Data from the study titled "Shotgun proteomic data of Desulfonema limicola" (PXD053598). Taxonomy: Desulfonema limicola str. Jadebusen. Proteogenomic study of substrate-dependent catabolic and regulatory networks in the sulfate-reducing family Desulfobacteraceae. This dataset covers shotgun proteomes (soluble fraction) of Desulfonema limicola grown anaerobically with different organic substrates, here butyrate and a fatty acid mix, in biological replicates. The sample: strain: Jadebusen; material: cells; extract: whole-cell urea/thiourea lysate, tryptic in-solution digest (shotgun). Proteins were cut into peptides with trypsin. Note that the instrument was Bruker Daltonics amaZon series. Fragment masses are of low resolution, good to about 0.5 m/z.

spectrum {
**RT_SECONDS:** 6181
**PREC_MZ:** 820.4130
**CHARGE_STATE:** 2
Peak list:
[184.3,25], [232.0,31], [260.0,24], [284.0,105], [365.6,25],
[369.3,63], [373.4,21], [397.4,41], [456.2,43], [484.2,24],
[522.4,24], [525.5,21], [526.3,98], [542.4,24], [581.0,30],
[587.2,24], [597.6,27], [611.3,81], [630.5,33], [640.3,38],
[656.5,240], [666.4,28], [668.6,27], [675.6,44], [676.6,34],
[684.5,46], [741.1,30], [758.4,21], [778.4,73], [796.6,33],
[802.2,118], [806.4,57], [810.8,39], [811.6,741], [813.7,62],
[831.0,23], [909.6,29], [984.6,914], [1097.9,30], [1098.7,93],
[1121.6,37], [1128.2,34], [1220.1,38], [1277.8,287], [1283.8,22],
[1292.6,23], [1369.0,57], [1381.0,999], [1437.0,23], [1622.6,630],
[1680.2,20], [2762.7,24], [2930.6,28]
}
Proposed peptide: QMPWIPEQGQQGIK
Probability: 0.99
Other candidates: none found
Modifications: none
Theoretical neutral mass: 1638.8188 Da
Error: -4.5 ppm
Bond coverage: 6 of 13
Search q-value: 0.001
From protein: Uncharacterized protein (dnl_32710, A0A975GH63)
Position in protein: 43-56
Species: Desulfonema limicola
Precursor neutral mass: 1638.811 Da
Stretches of unproven order: Q1-M2, P6-E7, G9-K14
Identified fragments: [(525.5, "b4-H2O"), (526.3, "b4-NH3"), (630.5, "y6"), (656.5, "b5"), (758.4, "y7"), (811.6, "precursor-H2O(2+)"), (984.6, "y9"), (1097.9, "y10"), (1283.8, "y11"), (1381.0, "y12")]